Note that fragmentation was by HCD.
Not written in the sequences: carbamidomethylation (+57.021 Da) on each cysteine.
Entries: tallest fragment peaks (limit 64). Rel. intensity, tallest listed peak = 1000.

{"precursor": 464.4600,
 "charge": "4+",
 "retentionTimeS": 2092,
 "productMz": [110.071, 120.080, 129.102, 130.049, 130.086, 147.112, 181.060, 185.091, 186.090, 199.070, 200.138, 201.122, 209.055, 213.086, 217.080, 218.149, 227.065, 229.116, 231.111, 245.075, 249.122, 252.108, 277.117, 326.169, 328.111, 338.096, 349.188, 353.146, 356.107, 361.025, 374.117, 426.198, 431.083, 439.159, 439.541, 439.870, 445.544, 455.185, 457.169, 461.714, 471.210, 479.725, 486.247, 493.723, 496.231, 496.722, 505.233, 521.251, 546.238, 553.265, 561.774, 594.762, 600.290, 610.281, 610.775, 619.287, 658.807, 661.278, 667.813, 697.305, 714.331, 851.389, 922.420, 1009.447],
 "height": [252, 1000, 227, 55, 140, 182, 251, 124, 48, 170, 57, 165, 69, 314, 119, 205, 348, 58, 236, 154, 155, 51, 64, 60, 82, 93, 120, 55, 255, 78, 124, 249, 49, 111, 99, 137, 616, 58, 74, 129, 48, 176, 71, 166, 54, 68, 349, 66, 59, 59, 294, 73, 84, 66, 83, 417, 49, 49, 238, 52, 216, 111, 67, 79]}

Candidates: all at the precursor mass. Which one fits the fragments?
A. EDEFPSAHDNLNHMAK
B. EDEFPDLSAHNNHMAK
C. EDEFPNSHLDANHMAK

EDEFPDLSAHNNHMAK, labeled B. Matched b and y ions stand at 10 for A, 17 for B and 10 for C.

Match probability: 90%
Explained peaks: Imm-H at 110.071, Imm-F at 120.080, y1-H2O at 129.102, y1-NH3 at 130.086, y1 at 147.112, internal PD-CO at 185.091, y2-H2O at 200.138, y2-NH3 at 201.122, internal PD at 213.086, a2 at 217.080, y2 at 218.149, b2-H2O at 227.065, internal DL at 229.116, b2 at 245.075, internal EF-CO at 249.122, internal HN at 252.108, internal EF at 277.117, internal PDL at 326.169, y3 at 349.188, b3-H2O at 356.107, b3 at 374.117, y7++ at 426.198, y12+++ at 445.544, y8++ at 461.714, y4 at 486.247, y9-H2O++ at 496.231, y9-NH3++ at 496.722, y9++ at 505.233, y10-NH3++ at 553.265, y10++ at 561.774, y5 at 600.290, y11-H2O++ at 610.281, y11-NH3++ at 610.775, y11++ at 619.287, y12-H2O++ at 658.807, y12++ at 667.813, y6-NH3 at 697.305, y6 at 714.331, y7 at 851.389, y8 at 922.420